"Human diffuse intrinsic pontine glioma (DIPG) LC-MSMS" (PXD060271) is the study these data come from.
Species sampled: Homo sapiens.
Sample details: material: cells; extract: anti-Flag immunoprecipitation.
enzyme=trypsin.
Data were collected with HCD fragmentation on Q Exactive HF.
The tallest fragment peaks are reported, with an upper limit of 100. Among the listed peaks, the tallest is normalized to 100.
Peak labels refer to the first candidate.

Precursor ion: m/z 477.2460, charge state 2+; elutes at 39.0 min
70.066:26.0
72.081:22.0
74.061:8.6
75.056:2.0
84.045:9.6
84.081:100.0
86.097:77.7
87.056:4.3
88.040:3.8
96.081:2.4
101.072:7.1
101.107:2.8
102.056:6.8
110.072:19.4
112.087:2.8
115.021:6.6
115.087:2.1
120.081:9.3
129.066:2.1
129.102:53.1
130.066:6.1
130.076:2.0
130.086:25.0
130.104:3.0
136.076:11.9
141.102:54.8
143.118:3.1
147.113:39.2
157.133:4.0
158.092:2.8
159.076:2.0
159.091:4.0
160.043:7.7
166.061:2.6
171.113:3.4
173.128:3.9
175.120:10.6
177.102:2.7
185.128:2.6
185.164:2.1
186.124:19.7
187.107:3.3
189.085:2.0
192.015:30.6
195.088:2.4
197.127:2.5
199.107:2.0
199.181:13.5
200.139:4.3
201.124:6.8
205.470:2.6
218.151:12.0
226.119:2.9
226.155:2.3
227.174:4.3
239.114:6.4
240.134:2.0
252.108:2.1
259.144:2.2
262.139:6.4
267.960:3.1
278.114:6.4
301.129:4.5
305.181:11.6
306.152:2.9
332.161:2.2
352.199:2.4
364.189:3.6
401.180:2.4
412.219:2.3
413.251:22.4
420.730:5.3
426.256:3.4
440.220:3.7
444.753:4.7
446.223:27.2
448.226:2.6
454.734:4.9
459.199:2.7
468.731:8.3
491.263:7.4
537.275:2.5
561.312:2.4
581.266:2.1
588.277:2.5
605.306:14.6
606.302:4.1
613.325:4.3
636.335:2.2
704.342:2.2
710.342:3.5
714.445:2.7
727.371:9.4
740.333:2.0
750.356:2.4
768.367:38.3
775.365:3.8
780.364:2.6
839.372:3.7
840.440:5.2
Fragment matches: 147.113 [y1] | 218.151 [y2] | 305.181 [y3] | 491.263 [y4] | 605.306 [y5] | 768.367 [y6] | 186.124 [b1] | 129.102 [y1-H2O] | 130.086 [y1-NH3] | 200.139 [y2-H2O] | 201.124 [y2-NH3] | 588.277 [y5-NH3] | 750.356 [y6-H2O] | 332.161 [b2-NH3] | 468.731 [prec-NH3++] | 459.199 [NWSA internal] | 84.081 [Imm-K-NH3] | 87.056 [Imm-N] | 101.107 [Imm-K] | 136.076 [Imm-Y] | 159.091 [Imm-W]
Sequence: [Carbamidomethyl]-KYNWSAK (confidence 70%) / K[Carbamidomethyl]YNWSAK (confidence 15%)
The site of the modification is ambiguous.
Species: Homo sapiens | Observed mass: 952.477 Da